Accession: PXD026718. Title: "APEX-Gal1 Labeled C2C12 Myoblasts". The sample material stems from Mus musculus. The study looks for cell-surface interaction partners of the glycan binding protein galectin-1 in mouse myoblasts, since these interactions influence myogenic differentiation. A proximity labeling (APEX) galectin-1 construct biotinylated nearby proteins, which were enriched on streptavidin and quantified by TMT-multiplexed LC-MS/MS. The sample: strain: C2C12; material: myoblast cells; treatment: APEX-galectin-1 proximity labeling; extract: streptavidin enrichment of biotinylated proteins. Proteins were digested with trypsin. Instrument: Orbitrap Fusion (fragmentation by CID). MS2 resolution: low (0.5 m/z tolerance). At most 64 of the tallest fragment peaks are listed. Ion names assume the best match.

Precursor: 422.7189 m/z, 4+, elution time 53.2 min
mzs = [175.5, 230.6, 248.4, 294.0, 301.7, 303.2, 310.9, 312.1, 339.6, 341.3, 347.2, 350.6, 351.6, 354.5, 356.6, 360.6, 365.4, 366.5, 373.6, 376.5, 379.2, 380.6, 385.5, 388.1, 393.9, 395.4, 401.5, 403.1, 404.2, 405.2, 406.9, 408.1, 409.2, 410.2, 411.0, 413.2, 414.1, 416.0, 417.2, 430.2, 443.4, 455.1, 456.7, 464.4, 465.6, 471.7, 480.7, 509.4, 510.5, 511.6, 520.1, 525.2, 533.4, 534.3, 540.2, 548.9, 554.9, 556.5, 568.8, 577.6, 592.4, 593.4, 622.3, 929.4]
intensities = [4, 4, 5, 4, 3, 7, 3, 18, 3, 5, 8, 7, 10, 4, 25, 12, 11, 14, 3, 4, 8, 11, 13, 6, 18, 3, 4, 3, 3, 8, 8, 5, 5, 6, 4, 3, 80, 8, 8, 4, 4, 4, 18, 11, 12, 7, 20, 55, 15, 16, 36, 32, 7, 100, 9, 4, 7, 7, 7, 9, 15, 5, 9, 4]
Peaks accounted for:
  509.4 y4
  622.3 y5 +L
  380.6 y6^2 +H
  480.7 y8^2 +TV
  548.9 y9^2 +H
  366.5 y9^3
  577.6 y10^2 +G
  385.5 y10^3
  464.4 b2 +(tmt)-YA
  592.4 b4 +AG
  929.4 b7 +HTV
  465.6 b7^2
  405.2 y3-17
  406.9 b6-18^2
  525.2 b8-18^2
  356.6 b8^3 or b5-18^2
  365.4 b5^2 or a1
  510.5 y4 13C
  593.4 b4 13C
Possible peptides:
1. (tmt)-YAAGHTVHLSSC(cam)R, 99%
Modifications: a TMT 6/10/11-plex tag on the N-terminus and carbamidomethylation on C12; Precursor error: +0.1 ppm; Backbone bonds with an ion: 7 of 12; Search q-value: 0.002; Protein match: Fibulin-2 (Fbln2, P37889); Protein positions: 145-157; Protein's organism: Mus musculus